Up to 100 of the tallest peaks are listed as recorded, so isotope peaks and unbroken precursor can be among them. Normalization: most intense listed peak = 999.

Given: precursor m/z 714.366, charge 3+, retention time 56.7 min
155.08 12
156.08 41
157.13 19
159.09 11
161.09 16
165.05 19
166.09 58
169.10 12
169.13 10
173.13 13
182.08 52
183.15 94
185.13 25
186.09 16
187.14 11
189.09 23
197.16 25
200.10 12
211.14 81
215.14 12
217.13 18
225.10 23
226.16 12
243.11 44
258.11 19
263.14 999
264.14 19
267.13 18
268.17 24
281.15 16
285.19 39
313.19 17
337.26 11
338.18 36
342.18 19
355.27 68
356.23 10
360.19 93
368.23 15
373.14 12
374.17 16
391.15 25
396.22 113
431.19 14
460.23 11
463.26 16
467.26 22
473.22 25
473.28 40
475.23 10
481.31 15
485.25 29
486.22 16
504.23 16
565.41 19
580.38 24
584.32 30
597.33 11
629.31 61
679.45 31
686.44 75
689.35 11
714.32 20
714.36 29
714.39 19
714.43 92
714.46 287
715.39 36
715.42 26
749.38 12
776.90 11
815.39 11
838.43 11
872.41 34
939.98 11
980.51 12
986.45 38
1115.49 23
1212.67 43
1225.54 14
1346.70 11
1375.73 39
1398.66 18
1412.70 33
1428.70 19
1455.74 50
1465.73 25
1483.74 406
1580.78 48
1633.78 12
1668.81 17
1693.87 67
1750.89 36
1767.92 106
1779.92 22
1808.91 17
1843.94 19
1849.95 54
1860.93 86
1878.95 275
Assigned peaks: 157.13 internal LA-CO, 161.09 a2, 166.09 y1, 169.10 internal AP, 183.15 internal PI-CO, 185.13 internal LA, 186.09 internal GQ, 189.09 b2, 211.14 internal PI, 258.11 b3-H2O, 263.14 y2, 264.14 y2 isotope, 268.17 internal PIG, 373.14 b4-H2O, 374.17 y3-NH3, 391.15 b4, 396.22 internal PIGQ, 431.19 y4-NH3, 486.22 b5-H2O, 504.23 b5, 714.36 parent 3+, 838.43 b16-H2O 2+, 939.98 b18 2+, 1346.70 y13, 1412.70 b13, 1455.74 a14, 1465.73 b14-H2O, 1483.74 b14, 1580.78 b15, 1693.87 b16, 1750.89 b17, 1860.93 b18-H2O, 1878.95 b18
Peptide call: TSSDLYKRSSSSLAPIGQPF (0.99)
Mods: none
Molecular formula: C94H149N25O32
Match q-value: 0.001
Species: Homo sapiens
Order not shown by the fragments: T1-S2, S3-D4, Y6-K7, R8-L13

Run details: The study covers Homo sapiens and Human immunodeficiency virus 1. Conditions of this sample: strain: CD4.221-C*12:02; material: B lymphoblastoid cells; treatment: HIV-1 NL4-3 PolV472A infection; genotype: virus Pol V472A mutant; time: 3 days post infection; extract: HLA class I peptides (W6/32 immunoprecipitation); fraction: odd fraction pool. Keep in mind that nobody digested this sample with a protease before measuring it. The instrument was Q Exactive HF.